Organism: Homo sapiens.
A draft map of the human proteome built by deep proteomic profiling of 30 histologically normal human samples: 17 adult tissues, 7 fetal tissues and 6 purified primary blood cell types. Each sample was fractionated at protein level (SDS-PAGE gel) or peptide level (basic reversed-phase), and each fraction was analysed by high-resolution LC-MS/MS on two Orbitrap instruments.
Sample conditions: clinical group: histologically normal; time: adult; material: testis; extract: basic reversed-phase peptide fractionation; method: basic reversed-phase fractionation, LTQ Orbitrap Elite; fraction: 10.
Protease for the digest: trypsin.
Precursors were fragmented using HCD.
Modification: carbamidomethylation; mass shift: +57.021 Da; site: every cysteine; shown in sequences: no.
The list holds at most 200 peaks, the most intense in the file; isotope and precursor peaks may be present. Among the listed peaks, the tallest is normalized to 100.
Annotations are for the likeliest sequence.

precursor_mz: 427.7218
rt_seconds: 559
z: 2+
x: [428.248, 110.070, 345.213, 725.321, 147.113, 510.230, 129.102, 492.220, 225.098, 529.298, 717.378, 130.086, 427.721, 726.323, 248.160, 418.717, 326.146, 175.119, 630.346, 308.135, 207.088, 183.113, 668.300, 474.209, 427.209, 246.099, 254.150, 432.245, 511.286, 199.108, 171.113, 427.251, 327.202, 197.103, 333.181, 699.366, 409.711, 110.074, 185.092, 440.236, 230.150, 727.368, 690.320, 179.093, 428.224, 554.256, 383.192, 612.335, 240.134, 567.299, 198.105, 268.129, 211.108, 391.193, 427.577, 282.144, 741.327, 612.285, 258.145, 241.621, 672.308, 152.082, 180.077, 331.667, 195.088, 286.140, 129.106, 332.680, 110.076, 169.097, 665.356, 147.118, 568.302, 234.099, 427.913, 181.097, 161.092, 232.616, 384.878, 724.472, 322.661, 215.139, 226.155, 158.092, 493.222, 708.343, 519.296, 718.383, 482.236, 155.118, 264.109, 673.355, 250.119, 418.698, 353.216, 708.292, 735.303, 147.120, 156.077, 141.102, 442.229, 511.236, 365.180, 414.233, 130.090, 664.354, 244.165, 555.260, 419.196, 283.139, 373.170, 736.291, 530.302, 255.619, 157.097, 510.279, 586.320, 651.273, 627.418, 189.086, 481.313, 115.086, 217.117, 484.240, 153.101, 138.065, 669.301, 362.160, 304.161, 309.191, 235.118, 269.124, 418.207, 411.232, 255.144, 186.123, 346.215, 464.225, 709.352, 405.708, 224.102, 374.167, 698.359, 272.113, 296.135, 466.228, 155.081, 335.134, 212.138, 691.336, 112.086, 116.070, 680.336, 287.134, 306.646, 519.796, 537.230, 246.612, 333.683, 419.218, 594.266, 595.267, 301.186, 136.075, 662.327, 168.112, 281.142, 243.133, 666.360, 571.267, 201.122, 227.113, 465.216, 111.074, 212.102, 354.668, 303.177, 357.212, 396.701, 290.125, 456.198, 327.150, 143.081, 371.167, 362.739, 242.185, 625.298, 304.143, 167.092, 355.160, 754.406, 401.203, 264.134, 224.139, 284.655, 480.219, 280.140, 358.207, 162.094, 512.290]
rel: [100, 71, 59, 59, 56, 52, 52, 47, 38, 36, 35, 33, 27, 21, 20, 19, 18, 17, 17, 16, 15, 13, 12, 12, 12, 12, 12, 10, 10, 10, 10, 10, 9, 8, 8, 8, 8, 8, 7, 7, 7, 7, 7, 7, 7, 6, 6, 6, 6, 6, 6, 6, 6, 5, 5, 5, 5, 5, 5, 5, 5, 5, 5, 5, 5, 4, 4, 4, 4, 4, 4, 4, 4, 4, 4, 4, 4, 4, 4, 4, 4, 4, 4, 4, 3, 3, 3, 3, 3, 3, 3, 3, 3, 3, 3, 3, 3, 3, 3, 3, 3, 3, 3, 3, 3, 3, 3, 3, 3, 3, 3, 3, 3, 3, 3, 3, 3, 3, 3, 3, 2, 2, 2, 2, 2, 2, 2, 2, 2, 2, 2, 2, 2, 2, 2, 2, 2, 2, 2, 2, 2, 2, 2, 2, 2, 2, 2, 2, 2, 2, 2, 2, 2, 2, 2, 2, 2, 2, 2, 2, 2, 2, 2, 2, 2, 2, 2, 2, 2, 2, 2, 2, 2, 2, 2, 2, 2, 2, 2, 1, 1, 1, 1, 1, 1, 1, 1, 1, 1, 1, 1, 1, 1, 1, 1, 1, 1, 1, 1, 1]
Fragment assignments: 147.113 y1, 248.160 y2, 345.213 y3, 432.245 y4, 529.298 y5, 630.346 y6, 717.378 y7, 225.098 b2, 326.146 b3, 212.102 b4(2+), 510.230 b5, 255.619 b5(2+), 304.143 b6(2+), 354.668 b7(2+), 129.102 y1-H2O, 130.086 y1-NH3, 230.150 y2-H2O, 327.202 y3-H2O, 414.233 y4-H2O, 511.286 y5-H2O, 612.335 y6-H2O, 699.366 y7-H2O, 207.088 b2-H2O, 308.135 b3-H2O, 492.220 b5-H2O, 246.612 b5-H2O(2+), 690.320 b7-H2O, 197.103 a2, 482.236 a5, 418.717 precursor-H2O(2+), 427.721 precursor(2+), 157.097 internal-PS-CO, 161.092 internal-ST-CO, 171.113 internal-TP-CO, 181.097 internal-TP-H2O, 185.092 internal-PS, 189.086 internal-ST, 199.108 internal-TP, 264.134 internal-PSP-H2O, 268.129 internal-STP-H2O, 282.144 internal-PSP, 286.140 internal-STP, 373.170 internal-STPS, 383.192 internal-TPSP, 110.070 H immonium, 111.074 H immonium isotope, 162.094 internal-ST-CO isotope, 327.150 b3 isotope, 346.215 y3 isotope, 419.218 precursor-H2O(2+) isotope, 428.224 precursor(2+) isotope, 493.222 b5-H2O isotope, 511.236 b5 isotope, 512.290 y5-H2O isotope, 530.302 y5 isotope, 718.383 y7 isotope
Rank 1: HSTPSPTK
Reliability: almost certain, 99%
Alternative assignments: none found
Modified residues: none; Theoretical neutral mass: 853.4294 Da; Precursor mass error: -0.4 ppm; Matched intensity: 54%; Cleavages seen: 7 of 7; Residues the ladder does not order: none